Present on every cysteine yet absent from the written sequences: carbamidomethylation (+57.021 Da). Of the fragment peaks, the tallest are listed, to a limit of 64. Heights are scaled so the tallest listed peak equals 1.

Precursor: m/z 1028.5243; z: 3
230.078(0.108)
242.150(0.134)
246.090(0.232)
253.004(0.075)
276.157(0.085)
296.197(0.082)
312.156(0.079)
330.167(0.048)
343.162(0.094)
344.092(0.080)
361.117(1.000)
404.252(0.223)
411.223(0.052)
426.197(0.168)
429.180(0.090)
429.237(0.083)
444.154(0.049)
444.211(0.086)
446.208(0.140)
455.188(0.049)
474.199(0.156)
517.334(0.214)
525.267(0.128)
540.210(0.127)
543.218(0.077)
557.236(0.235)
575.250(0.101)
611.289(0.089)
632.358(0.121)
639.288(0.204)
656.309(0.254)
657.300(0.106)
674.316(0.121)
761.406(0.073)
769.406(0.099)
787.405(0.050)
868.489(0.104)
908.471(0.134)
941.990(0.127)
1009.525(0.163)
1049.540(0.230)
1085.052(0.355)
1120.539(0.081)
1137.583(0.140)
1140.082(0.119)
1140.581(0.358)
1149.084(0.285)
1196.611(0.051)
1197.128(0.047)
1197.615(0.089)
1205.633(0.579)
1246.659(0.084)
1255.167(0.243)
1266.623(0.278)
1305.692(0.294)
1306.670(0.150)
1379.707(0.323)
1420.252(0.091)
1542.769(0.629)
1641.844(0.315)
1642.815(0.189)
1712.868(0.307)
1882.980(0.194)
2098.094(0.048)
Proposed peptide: MNDLTVIQASQGLAVYLEQTFEDIKEK
Confidence: very high, 99%
Other possibilities: none
Mods: none
Monoisotopic mass: 3082.5533 Da
Explained intensity: 84%
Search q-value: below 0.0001
Protein match: Phosphoglucomutase-2 (NEMVEDRAFT_v1g163252, A7RVP4)
Organism: Nematostella vectensis
Precursor neutral mass: 3082.551 Da
Residues the ladder does not order: M1-N2, S10-Q11, G12-L13, E26-K27
Ion assignments: 276.16: y2 +EK, 404.25: y3 +K, 517.33: y4 +I, 632.36: y5 +D, 761.41: y6 +E, 908.47: y7 +F, 1009.53: y8 +T, 1137.58: y9 +Q, 1266.62: y10 +E, 1379.71: y11 +L, 1542.77: y12 +Y, 1641.84: y13 +V, 1712.87: y14 +A, 1882.98: y16 +GL, 941.99: y16(2+), 2098.09: y18 +SQ, 1049.54: y18(2+), 1085.05: y19(2+) +A, 1149.08: y20(2+) +Q, 1205.63: y21(2+) +I, 1255.17: y22(2+) +V, 1305.69: y23(2+) +T, 246.09: b2 +MN, 361.12: b3 +D, 474.20: b4 +L, 575.25: b5 +T, 674.32: b6 +V, 787.41: b7 +I, 1120.54: y9-NH3, 1140.08: y20-H2O(2+), 1140.58: y20-NH3(2+), 1196.61: y21-H2O(2+), 1197.13: y21-NH3(2+), 1246.66: y22-NH3(2+), 344.09: b3-NH3, 557.24: b5-H2O, 656.31: b6-H2O, 657.30: b6-NH3, 769.41: b7-H2O, 446.21: a4, 230.08: int. ND, 242.15: int. IQ, 312.16: int. DLT-H2O, 330.17: int. DLT, 343.16: int. NDL, 429.24: int. DLTV, 444.21: int. NDLT

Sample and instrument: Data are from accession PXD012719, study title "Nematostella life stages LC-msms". Sampled organism(s): Nematostella vectensis. For digestion, trypsin was used. Spectra were recorded on Q Exactive using HCD fragmentation.